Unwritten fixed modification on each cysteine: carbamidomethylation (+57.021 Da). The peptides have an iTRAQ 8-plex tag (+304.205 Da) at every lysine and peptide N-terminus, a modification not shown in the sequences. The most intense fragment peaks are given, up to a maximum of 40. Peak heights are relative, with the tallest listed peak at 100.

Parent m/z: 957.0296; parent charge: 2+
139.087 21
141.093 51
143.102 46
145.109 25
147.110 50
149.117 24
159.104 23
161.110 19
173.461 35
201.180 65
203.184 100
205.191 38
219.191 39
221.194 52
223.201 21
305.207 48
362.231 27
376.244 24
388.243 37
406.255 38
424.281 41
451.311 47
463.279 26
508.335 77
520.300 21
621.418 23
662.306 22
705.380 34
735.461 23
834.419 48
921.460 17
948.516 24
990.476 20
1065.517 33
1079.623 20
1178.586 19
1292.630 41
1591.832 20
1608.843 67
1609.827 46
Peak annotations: 508.34 -> y2; 834.42 -> b6; 451.31 -> y1; 1292.63 -> b11; 406.26 -> b1; 705.38 -> b5; 1065.52 -> b9; 463.28 -> b2; 948.52 -> precursor-NH3++; 735.46 -> y4; 621.42 -> y3; 520.30 -> b3; 990.48 -> b8-H2O; 1079.62 -> y8; 1178.59 -> b10; 921.46 -> b7
Rank 1: TGGGQESSGLNLGK
Chance of being right: 0.99
Modified residues: only the fixed ones | Theoretical neutral mass: 1912.0475 Da | Share of listed intensity explained: 35% | Backbone bonds with an ion: 11 of 13 | Measured neutral mass: 1912.045 Da | Termini: one end was not made by the enzyme

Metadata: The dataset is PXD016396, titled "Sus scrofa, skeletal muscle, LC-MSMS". Species: Sus scrofa domesticus. Muscle lysed in SDS/urea buffer with PMSF, reduced with TCEP, alkylated with iodoacetamide, trypsin digested, iTRAQ 8-plex labelled, pooled and fractionated; nano-LC-MS/MS on an Orbitrap instrument. Recorded for this sample: run type: fraction series; strain: Duroc x Landrace x Large White crossbred; material: longissimus dorsi skeletal muscle; multiplexed diets: control (1.31% lysine), lysine deficiency (0.83% lysine), lysine rescue, pooled reference; fraction: 12. Protein cleavage by trypsin. Run on Orbitrap Fusion, fragmented with HCD.